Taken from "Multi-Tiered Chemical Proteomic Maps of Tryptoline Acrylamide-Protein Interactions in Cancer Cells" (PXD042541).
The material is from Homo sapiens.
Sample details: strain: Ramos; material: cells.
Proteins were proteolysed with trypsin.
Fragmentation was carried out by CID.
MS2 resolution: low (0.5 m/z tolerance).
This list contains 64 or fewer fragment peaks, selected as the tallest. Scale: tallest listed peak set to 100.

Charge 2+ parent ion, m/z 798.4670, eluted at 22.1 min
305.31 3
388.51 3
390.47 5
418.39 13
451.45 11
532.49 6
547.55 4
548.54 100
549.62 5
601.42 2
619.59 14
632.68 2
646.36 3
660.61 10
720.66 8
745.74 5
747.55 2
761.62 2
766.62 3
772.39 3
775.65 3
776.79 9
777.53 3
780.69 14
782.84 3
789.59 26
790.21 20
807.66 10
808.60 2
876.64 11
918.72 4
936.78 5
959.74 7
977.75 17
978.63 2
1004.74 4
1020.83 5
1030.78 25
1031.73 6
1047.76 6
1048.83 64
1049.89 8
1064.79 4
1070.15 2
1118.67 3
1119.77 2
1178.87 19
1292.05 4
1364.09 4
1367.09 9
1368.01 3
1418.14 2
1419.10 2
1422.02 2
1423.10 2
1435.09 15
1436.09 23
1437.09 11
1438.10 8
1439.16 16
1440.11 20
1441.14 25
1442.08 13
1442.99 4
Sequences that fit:
  (+304.21)-LNQESTAPK(+304.21) (confident, 99%)
Mods: a TMTpro tag on the N-terminus and a TMTpro tag on K9
Molecular formula: C57[13C]14H120N14[15N]4O22
Calculated mass: 1594.9176 Da
Share of listed intensity explained: 56%
Protein: Mediator of DNA damage checkpoint protein 1 (MDC1, Q14676)
Protein positions: 1886-1894
Protein's organism: Homo sapiens
Residues the ladder does not order: none
Matched peaks:
305.31 3 unknown
388.51 3 unknown
390.47 5 a1
418.39 13 b1
451.45 11 y1
532.49 6 b2
547.55 4 unknown
548.54 100 y2
549.62 5 y2 M+1
601.42 2 unknown
619.59 14 y3
632.68 2 a3
646.36 3 unknown
660.61 10 b3
720.66 8 y4
745.74 5 unknown
747.55 2 unknown
761.62 2 a4
766.62 3 unknown
772.39 3 unknown
775.65 3 unknown
776.79 9 unknown
777.53 3 unknown
780.69 14 unknown
782.84 3 unknown
789.59 26 unknown
790.21 20 unknown
807.66 10 y5
808.60 2 y5 M+1
876.64 11 b5
918.72 4 y6-18
936.78 5 y6
959.74 7 b6-18
977.75 17 b6
978.63 2 b6 M+1
1004.74 4 unknown
1020.83 5 unknown
1030.78 25 b7-18
1031.73 6 unknown
1047.76 6 y7-17
1048.83 64 b7
1049.89 8 b7 M+1
1064.79 4 y7
1070.15 2 unknown
1118.67 3 unknown
1119.77 2 unknown
1178.87 19 y8
1292.05 4 unknown
1364.09 4 unknown
1367.09 9 unknown
1368.01 3 unknown
1418.14 2 unknown
1419.10 2 unknown
1422.02 2 unknown
1423.10 2 unknown
1435.09 15 unknown
1436.09 23 unknown
1437.09 11 unknown
1438.10 8 unknown
1439.16 16 unknown
1440.11 20 unknown
1441.14 25 unknown
1442.08 13 unknown
1442.99 4 unknown